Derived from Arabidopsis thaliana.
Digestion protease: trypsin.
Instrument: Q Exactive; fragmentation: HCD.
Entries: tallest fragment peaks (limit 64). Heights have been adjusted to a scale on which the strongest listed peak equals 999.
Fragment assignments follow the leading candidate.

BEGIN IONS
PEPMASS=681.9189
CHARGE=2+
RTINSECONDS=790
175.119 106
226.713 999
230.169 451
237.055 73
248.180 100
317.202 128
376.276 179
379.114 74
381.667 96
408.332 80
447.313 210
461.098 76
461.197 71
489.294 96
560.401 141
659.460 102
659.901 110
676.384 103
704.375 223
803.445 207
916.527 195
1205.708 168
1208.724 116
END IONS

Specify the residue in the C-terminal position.
K, that is, lysine.

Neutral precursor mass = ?
1361.823 Da = 2 × (m/z − 1.00728).

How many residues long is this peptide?
9 residues in total.

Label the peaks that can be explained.
cleaved tag (230.17) | b1 (317.20) | y1 (376.28) | y2 (447.31) | b3 (489.29) | y3 (560.40) | y4 (659.46) | a5 (676.38) | b5 (704.38) | b6 (803.45) | b7 (916.53)

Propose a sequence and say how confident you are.
(tmt)-STASQVIAK(tmt), confident